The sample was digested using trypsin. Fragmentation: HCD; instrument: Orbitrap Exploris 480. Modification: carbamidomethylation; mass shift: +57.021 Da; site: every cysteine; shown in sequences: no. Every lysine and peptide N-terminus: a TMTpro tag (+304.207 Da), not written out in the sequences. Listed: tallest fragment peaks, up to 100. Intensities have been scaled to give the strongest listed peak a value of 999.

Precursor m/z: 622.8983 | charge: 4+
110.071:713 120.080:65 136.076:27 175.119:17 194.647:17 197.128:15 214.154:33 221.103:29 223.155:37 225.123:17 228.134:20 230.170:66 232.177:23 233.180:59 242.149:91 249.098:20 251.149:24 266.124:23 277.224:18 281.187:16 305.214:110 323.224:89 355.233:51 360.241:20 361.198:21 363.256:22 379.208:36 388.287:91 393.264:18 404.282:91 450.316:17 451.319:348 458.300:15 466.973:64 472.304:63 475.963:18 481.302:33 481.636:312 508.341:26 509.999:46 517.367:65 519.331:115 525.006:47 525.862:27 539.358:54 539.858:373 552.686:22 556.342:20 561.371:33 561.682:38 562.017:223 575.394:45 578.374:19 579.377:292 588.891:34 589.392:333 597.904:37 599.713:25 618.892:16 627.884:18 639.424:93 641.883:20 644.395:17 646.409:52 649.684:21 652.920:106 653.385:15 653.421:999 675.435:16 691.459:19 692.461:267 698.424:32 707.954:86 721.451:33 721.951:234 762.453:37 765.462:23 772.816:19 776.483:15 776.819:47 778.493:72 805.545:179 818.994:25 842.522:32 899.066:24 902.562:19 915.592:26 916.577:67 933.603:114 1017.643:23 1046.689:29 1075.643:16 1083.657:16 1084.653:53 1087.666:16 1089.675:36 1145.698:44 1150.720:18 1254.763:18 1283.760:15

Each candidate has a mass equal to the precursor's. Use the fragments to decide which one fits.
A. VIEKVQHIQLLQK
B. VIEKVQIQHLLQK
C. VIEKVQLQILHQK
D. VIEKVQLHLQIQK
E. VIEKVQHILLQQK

The answer is A.

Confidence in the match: 0.99
Fragment ions: H immonium = 110.071; internal-IQ-CO = 214.154; internal-HI-CO = 223.155; internal-VQ = 228.134; internal-IQ = 242.149; internal-HI = 251.149; internal-QH = 266.124; cleaved tag = 305.214; internal-IQL = 355.233; internal-QHI = 379.208; b1 = 404.282; y1 = 451.319; b7^3 = 481.636; b2 = 517.367; b8^3 = 519.331; b4^2 = 539.858; y2-H2O = 561.371; b9^3 = 562.017; y2 = 579.377; b5^2 = 589.392; b10^3 = 599.713; b3 = 646.409; b6^2 = 653.421; y3-NH3 = 675.435; y3 = 692.461; b7^2 = 721.951; b8^2 = 778.493; y4 = 805.545; b9^2 = 842.522; b10^2 = 899.066; y5-NH3 = 916.577; y5 = 933.603; y6 = 1046.689